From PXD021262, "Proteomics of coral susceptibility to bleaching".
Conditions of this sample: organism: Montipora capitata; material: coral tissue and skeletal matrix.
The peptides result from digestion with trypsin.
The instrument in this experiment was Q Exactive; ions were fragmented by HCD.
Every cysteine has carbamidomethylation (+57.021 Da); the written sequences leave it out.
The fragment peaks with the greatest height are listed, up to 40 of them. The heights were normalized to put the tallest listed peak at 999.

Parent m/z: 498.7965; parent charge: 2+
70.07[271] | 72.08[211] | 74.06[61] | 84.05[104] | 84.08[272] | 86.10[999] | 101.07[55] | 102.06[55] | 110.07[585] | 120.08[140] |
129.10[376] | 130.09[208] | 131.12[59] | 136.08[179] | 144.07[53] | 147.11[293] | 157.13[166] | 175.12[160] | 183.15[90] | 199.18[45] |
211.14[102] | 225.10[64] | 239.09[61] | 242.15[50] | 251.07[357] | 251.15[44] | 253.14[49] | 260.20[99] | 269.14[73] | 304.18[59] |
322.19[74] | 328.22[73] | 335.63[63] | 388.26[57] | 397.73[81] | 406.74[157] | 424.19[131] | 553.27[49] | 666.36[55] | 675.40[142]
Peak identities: 86.10 [immonium L/I]; 110.07 [immonium H]; 129.10 [y1-H2O]; 147.11 [y1]; 84.08 [immonium K-NH3]; 130.09 [y1-NH3]; 157.13 [a2]; 406.74 [y8++]; 675.40 [y7]; 260.20 [y2]; 397.73 [y8-H2O++]; 322.19 [b3]; 225.10 [int(HS)]; 304.18 [b3-H2O]; 388.26 [y4]; 666.36 [b7]; 242.15 [int(IGA)]; 251.15 [int(LH)]
Leading candidate: ALHSSIGALK (confidence 99%)
PTMs: none
Formula: C44H77N13O13
Theoretical neutral mass: 995.5764 Da
Error: +2.1 ppm
Intensity explained: 61%
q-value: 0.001
Measured neutral mass: 995.578 Da
Termini: one end was not made by the enzyme
Order not shown by the fragments: A1-L2, S4-I6